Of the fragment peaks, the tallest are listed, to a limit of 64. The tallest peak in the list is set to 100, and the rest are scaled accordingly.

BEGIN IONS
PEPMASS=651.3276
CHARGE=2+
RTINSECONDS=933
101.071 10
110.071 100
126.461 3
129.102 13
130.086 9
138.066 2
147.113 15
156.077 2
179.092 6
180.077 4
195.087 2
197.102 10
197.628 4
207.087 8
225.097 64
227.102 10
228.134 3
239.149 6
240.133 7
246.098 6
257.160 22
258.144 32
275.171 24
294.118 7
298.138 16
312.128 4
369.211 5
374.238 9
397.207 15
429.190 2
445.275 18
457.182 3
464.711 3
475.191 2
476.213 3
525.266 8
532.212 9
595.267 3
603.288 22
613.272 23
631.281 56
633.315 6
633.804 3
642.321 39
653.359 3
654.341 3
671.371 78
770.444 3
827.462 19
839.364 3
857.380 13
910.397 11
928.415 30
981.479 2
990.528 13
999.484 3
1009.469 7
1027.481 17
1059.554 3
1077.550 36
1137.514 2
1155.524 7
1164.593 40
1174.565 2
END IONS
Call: HSSYGVPEAVQK [confident, 99%]
Precursor mass error: -0.4 ppm
Explained intensity: 93%
Bond coverage: 10 of 11
Protein match: Uncharacterized protein (SMACR_09267, A0A8S8ZEP6)
Location: 445-456
Neutral mass: 1300.641 Da
Peak identities: [(147.11, "y1"), (275.17, "y2"), (374.24, "y3"), (445.28, "y4"), (671.37, "y6"), (770.44, "y7"), (827.46, "y8"), (990.53, "y9"), (1077.55, "y10"), (1164.59, "y11"), (225.10, "b2"), (312.13, "b3"), (475.19, "b4"), (532.21, "b5"), (631.28, "b6"), (857.38, "b8"), (429.19, "b8^2"), (928.42, "b9"), (464.71, "b9^2"), (1027.48, "b10"), (1155.52, "b11"), (129.10, "y1-H2O"), (130.09, "y1-NH3"), (257.16, "y2-H2O"), (258.14, "y2-NH3"), (653.36, "y6-H2O"), (654.34, "y6-NH3"), (1059.55, "y10-H2O"), (207.09, "b2-H2O"), (294.12, "b3-H2O"), (457.18, "b4-H2O"), (613.27, "b6-H2O"), (839.36, "b8-H2O"), (910.40, "b9-H2O"), (1009.47, "b10-H2O"), (1137.51, "b11-H2O"), (197.10, "a2"), (603.29, "a6"), (999.48, "a10"), (642.32, "prec-H2O^2"), (227.10, "internal-PE"), (228.13, "internal-VQ"), (298.14, "internal-PEA"), (397.21, "internal-VPEA"), (525.27, "internal-PEAVQ"), (101.07, "immonium Q"), (110.07, "immonium H")]

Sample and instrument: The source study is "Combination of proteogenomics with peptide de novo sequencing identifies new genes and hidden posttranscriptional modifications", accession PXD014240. The biological source of the sample is Sordaria macrospora. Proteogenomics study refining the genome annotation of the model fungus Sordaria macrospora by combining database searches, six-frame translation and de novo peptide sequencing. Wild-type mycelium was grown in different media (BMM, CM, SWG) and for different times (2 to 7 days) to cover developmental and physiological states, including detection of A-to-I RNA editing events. Experimental condition: strain: R19027 (wild type); genotype: wild type; genome: PRJNA391581; material: mycelium; time: 7 days; medium: BMM liquid medium; method: trypsin digestion, pH 8. The peptides come from proteins digested with trypsin.